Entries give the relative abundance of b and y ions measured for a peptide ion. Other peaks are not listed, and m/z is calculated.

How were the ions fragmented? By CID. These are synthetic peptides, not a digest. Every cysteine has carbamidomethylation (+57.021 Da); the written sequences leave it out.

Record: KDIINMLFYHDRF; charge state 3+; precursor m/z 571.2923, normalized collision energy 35
mz:1355.656 int:2 <y10>
mz:1242.572 int:13 <y9>
mz:1138.597 int:18 <b9>
mz:1128.530 int:10 <y8>
mz:997.489 int:52 <y7>
mz:975.533 int:77 <b8>
mz:884.405 int:281 <y6>
mz:828.465 int:114 <b7>
mz:792.387 int:999 <y12 2+>
mz:773.895 int:185 <b12 2+>
mz:737.337 int:304 <y5>
mz:734.874 int:301 <y11 2+>
mz:715.381 int:185 <b6>
mz:695.845 int:73 <b11 2+>
mz:678.332 int:209 <y10 2+>
mz:638.331 int:52 <b10 2+>
mz:621.790 int:121 <y9 2+>
mz:584.340 int:48 <b5>
mz:574.273 int:41 <y4>
mz:564.768 int:26 <y8 2+>
mz:499.248 int:61 <y7 2+>
mz:488.270 int:15 <b8 2+>
mz:470.297 int:27 <b4>
mz:442.706 int:179 <y6 2+>
mz:437.214 int:108 <y3>
mz:414.736 int:13 <b7 2+>
mz:369.172 int:119 <y5 2+>
mz:358.194 int:19 <b6 2+>
mz:357.213 int:21 <b3>
mz:322.187 int:126 <y2>
mz:287.640 int:94 <y4 2+>
mz:244.129 int:23 <b2>
mz:219.111 int:2 <y3 2+>
mz:179.110 int:1 <b3 2+>
mz:166.086 int:25 <y1>
mz:161.597 int:1 <y2 2+>

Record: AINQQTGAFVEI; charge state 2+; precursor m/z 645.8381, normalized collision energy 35
mz:1159.574 int:108 <b11>
mz:1030.532 int:999 <b10>
mz:992.505 int:9 <y9>
mz:931.463 int:439 <b9>
mz:864.446 int:258 <y8>
mz:784.395 int:721 <b8>
mz:736.388 int:537 <y7>
mz:713.358 int:59 <b7>
mz:656.336 int:247 <b6>
mz:635.340 int:621 <y6>
mz:578.318 int:253 <y5>
mz:555.289 int:544 <b5>
mz:507.281 int:648 <y4>
mz:427.230 int:580 <b4>
mz:360.213 int:358 <y3>
mz:299.171 int:35 <b3>
mz:261.145 int:313 <y2>
mz:185.128 int:17 <b2>

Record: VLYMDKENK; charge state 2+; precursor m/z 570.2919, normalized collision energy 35
mz:1040.508 int:31 <y8>
mz:993.471 int:109 <b8>
mz:927.424 int:777 <y7>
mz:879.428 int:233 <b7>
mz:764.361 int:337 <y6>
mz:750.385 int:30 <b6>
mz:633.320 int:164 <y5>
mz:622.291 int:106 <b5>
mz:520.758 int:389 <y8 2+>
mz:518.293 int:191 <y4>
mz:507.264 int:46 <b4>
mz:497.239 int:33 <b8 2+>
mz:464.216 int:999 <y7 2+>
mz:440.218 int:21 <b7 2+>
mz:390.198 int:36 <y3>
mz:382.684 int:16 <y6 2+>
mz:376.223 int:98 <b3>
mz:375.696 int:9 <b6 2+>
mz:317.164 int:4 <y5 2+>
mz:261.156 int:157 <y2>
mz:213.160 int:165 <b2>

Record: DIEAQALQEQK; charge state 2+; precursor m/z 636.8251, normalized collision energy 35
mz:1157.616 int:1 <y10>
mz:1126.537 int:297 <b10>
mz:1044.532 int:144 <y9>
mz:998.479 int:126 <b9>
mz:915.489 int:238 <y8>
mz:869.436 int:325 <b8>
mz:844.452 int:197 <y7>
mz:741.378 int:417 <b7>
mz:716.394 int:314 <y6>
mz:645.357 int:199 <y5>
mz:628.294 int:999 <b6>
mz:557.257 int:161 <b5>
mz:532.273 int:457 <y4>
mz:522.770 int:197 <y9 2+>
mz:458.248 int:13 <y8 2+>
mz:429.198 int:171 <b4>
mz:422.730 int:7 <y7 2+>
mz:404.214 int:280 <y3>
mz:358.161 int:127 <b3>
mz:275.171 int:67 <y2>
mz:229.118 int:85 <b2>

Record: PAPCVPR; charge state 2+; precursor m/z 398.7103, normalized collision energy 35
mz:699.361 int:18 <y6>
mz:628.324 int:530 <y5>
mz:622.302 int:2 <b6>
mz:531.271 int:16 <y4>
mz:525.249 int:8 <b5>
mz:426.181 int:4 <b4>
mz:371.240 int:25 <y3>
mz:350.184 int:42 <y6 2+>
mz:314.665 int:999 <y5 2+>
mz:272.172 int:15 <y2>
mz:266.150 int:4 <b3>
mz:266.139 int:4 <y4 2+>
mz:175.119 int:6 <y1>
mz:169.097 int:137 <b2>

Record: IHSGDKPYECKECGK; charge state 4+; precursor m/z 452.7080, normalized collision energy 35
mz:1170.492 int:1 <y9>
mz:1073.439 int:2 <y8>
mz:1027.484 int:1 <b9>
mz:910.376 int:10 <y7>
mz:898.442 int:1 <b8>
mz:781.333 int:18 <y6>
mz:779.337 int:23 <y13 2+>
mz:735.821 int:23 <y12 2+>
mz:722.830 int:2 <b12 2+>
mz:707.310 int:24 <y11 2+>
mz:658.309 int:12 <b11 2+>
mz:649.797 int:37 <y10 2+>
mz:638.326 int:54 <b6>
mz:621.302 int:28 <y5>
mz:594.261 int:29 <b10 2+>
mz:585.750 int:535 <y9 2+>
mz:554.573 int:96 <b14 3+>
mz:537.223 int:87 <y8 2+>
mz:535.566 int:8 <b13 3+>
mz:514.246 int:325 <b9 2+>
mz:510.231 int:79 <b5>
mz:493.208 int:82 <y4>
mz:490.883 int:150 <y12 3+>
mz:482.222 int:22 <b12 3+>
mz:471.876 int:9 <y11 3+>
mz:455.691 int:5 <y7 2+>
mz:439.208 int:5 <b11 3+>
mz:396.510 int:2 <b10 3+>
mz:395.204 int:8 <b4>
mz:391.170 int:999 <y6 2+>
mz:368.193 int:3 <b7 2+>
mz:364.165 int:51 <y3>
mz:358.485 int:1 <y8 3+>
mz:338.182 int:32 <b3>
mz:311.155 int:90 <y5 2+>
mz:304.130 int:1 <y7 3+>
mz:300.152 int:1 <b8 3+>
mz:261.116 int:13 <y6 3+>
mz:255.619 int:1 <b5 2+>
mz:251.150 int:382 <b2>
mz:247.107 int:6 <y4 2+>
mz:204.134 int:13 <y2>
mz:198.106 int:1 <b4 2+>
mz:182.586 int:2 <y3 2+>
mz:147.113 int:5 <y1>

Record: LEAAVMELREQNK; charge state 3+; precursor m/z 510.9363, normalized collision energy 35
mz:1142.587 int:1 <b10>
mz:916.485 int:1 <y7>
mz:857.444 int:1 <b8>
mz:787.442 int:1 <y6>
mz:744.360 int:3 <b7>
mz:709.359 int:124 <y12 2+>
mz:692.848 int:3 <b12 2+>
mz:674.358 int:1 <y5>
mz:644.838 int:999 <y11 2+>
mz:635.827 int:4 <b11 2+>
mz:615.317 int:2 <b6>
mz:609.319 int:72 <y10 2+>
mz:573.800 int:66 <y9 2+>
mz:571.797 int:1 <b10 2+>
mz:524.266 int:41 <y8 2+>
mz:518.257 int:2 <y4>
mz:484.277 int:11 <b5>
mz:458.746 int:10 <y7 2+>
mz:394.225 int:18 <y6 2+>
mz:389.214 int:1 <y3>
mz:385.208 int:8 <b4>
mz:337.683 int:3 <y5 2+>
mz:314.171 int:21 <b3>
mz:261.156 int:3 <y2>
mz:243.134 int:98 <b2>
mz:195.111 int:1 <y3 2+>
mz:147.113 int:1 <y1>

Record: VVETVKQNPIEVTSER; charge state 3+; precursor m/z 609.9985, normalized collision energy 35
mz:1237.679 int:8 <b11>
mz:1172.591 int:1 <y10>
mz:1108.636 int:9 <b10>
mz:1044.532 int:7 <y9>
mz:995.552 int:7 <b9>
mz:930.489 int:44 <y8>
mz:898.499 int:164 <b8>
mz:864.960 int:25 <y15 2+>
mz:833.436 int:23 <y7>
mz:827.438 int:14 <b15 2+>
mz:815.426 int:999 <y14 2+>
mz:784.456 int:18 <b7>
mz:762.917 int:28 <b14 2+>
mz:750.904 int:213 <y13 2+>
mz:720.352 int:870 <y6>
mz:719.401 int:133 <b13 2+>
mz:700.381 int:84 <y12 2+>
mz:668.877 int:196 <b12 2+>
mz:656.398 int:24 <b6>
mz:650.846 int:244 <y11 2+>
mz:619.343 int:131 <b11 2+>
mz:591.310 int:795 <y5>
mz:554.822 int:464 <b10 2+>
mz:528.303 int:187 <b5>
mz:522.770 int:28 <y9 2+>
mz:498.280 int:414 <b9 2+>
mz:492.241 int:256 <y4>
mz:465.748 int:141 <y8 2+>
mz:449.753 int:118 <b8 2+>
mz:429.234 int:79 <b4>
mz:417.222 int:25 <y7 2+>
mz:391.194 int:128 <y3>
mz:360.680 int:18 <y6 2+>
mz:328.187 int:33 <b3>
mz:304.162 int:38 <y2>
mz:296.158 int:9 <y5 2+>
mz:199.144 int:78 <b2>
mz:175.119 int:11 <y1>

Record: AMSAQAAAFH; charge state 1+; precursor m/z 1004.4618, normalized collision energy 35
mz:933.425 int:27 <y9>
mz:849.392 int:999 <b9>
mz:802.384 int:263 <y8>
mz:715.352 int:114 <y7>
mz:702.324 int:567 <b8>
mz:644.315 int:83 <y6>
mz:631.287 int:246 <b7>
mz:560.250 int:139 <b6>
mz:516.257 int:237 <y5>
mz:489.213 int:70 <b5>
mz:445.219 int:221 <y4>
mz:374.182 int:198 <y3>
mz:361.154 int:48 <b4>
mz:303.145 int:36 <y2>
mz:290.117 int:7 <b3>

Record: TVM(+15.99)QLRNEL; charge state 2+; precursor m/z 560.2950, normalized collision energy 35
mz:1018.535 int:2 <y8>
mz:988.488 int:30 <b8>
mz:919.467 int:423 <y7>
mz:859.445 int:64 <b7>
mz:772.431 int:187 <y6>
mz:745.403 int:155 <b6>
mz:644.373 int:116 <y5>
mz:589.301 int:98 <b5>
mz:531.289 int:319 <y4>
mz:509.771 int:31 <y8 2+>
mz:494.748 int:999 <b8 2+>
mz:476.217 int:53 <b4>
mz:460.237 int:887 <y7 2+>
mz:430.226 int:47 <b7 2+>
mz:375.187 int:51 <y3>
mz:373.205 int:6 <b6 2+>
mz:348.159 int:45 <b3>
mz:266.148 int:1 <y4 2+>
mz:261.145 int:12 <y2>
mz:201.123 int:85 <b2>

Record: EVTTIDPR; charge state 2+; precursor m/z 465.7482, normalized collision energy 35
mz:801.446 int:1 <y7>
mz:756.377 int:3 <b7>
mz:702.378 int:258 <y6>
mz:659.325 int:413 <b6>
mz:601.330 int:126 <y5>
mz:544.298 int:64 <b5>
mz:500.283 int:248 <y4>
mz:431.214 int:53 <b4>
mz:401.227 int:3 <y7 2+>
mz:387.199 int:810 <y3>
mz:351.693 int:125 <y6 2+>
mz:330.166 int:44 <b3>
mz:301.169 int:14 <y5 2+>
mz:272.172 int:999 <y2>
mz:229.118 int:82 <b2>
mz:175.119 int:13 <y1>